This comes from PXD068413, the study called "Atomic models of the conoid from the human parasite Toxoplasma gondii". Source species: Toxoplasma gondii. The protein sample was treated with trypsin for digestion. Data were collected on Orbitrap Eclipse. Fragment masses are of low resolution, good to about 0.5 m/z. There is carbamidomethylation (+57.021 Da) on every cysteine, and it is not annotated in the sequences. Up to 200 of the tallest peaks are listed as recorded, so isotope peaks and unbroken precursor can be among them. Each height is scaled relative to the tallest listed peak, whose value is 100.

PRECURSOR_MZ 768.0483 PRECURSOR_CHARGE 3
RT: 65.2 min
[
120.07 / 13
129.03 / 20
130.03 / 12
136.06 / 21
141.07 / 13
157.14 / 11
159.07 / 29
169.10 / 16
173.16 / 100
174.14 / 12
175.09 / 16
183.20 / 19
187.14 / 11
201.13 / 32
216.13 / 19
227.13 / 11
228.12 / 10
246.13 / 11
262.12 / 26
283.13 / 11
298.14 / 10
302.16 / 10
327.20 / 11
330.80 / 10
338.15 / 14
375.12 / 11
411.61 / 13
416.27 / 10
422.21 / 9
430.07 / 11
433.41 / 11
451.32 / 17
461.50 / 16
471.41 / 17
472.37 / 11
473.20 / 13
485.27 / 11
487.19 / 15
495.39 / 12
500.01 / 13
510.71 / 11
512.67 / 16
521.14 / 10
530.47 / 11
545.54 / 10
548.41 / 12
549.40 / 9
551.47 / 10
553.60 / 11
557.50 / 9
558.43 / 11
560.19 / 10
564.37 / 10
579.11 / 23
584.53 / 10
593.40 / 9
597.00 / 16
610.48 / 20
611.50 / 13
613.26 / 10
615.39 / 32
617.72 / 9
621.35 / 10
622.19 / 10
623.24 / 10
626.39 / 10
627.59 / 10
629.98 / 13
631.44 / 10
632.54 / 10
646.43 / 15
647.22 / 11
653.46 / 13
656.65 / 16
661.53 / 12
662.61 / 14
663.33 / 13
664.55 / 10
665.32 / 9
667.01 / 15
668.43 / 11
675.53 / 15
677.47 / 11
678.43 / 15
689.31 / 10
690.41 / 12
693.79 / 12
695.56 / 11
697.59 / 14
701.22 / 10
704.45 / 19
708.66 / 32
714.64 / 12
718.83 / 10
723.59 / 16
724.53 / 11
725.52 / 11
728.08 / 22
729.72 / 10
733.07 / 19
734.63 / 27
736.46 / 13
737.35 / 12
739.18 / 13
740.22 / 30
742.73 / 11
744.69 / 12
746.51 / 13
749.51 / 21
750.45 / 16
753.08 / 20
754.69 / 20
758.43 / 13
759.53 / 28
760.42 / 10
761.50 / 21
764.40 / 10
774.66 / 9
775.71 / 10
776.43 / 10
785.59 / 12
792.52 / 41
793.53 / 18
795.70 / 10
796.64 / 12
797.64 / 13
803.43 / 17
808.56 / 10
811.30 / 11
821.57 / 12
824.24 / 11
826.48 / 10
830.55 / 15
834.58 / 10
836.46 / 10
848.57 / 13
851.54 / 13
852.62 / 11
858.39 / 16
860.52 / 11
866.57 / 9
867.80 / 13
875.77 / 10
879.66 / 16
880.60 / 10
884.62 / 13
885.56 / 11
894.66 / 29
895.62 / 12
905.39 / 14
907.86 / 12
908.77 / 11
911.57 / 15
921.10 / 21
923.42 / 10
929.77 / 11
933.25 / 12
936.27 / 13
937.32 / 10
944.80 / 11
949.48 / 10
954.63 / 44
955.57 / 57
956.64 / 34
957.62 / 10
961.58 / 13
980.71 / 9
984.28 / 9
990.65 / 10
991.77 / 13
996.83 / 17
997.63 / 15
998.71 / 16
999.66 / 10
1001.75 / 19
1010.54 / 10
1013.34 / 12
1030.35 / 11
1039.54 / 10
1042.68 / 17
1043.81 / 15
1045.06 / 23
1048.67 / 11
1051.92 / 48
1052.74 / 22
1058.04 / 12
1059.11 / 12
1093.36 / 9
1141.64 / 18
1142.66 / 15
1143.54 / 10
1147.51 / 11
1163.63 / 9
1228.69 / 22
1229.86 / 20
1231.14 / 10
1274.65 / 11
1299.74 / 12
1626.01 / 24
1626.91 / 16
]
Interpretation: TVTCSKPQTASWYNNLLYR
Assignment confidence: confident
Could also be: none
Modifications: only the fixed ones
Backbone bonds with an ion: 14 of 18
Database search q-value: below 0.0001
Protein match: ClpB, putative (TGME49_275690, S8FDW1)
Protein positions: 102-120
Observed mass: 2301.123 Da
Peaks accounted for:
* 173.16 = a2
* 955.57 = y7
* 1051.92 = y17 2+
* 792.52 = y6
* 956.64 = y7 M+1
* 201.13 = b2
* 159.07 = imm. W
* 1228.69 = y9
* 921.10 = y15 2+
* 136.06 = imm. Y
* 1229.86 = y9 M+1
* 183.20 = b2-H2O
* 1141.64 = y8
* 793.53 = y6 M+1
* 451.32 = y3
* 175.09 = y1
* 678.43 = y5
* 1142.66 = y8 M+1
* 338.15 = y2
* 1299.74 = y10
* 157.14 = y1-H2O
* 677.47 = b6
* 564.37 = y4
* 302.16 = b3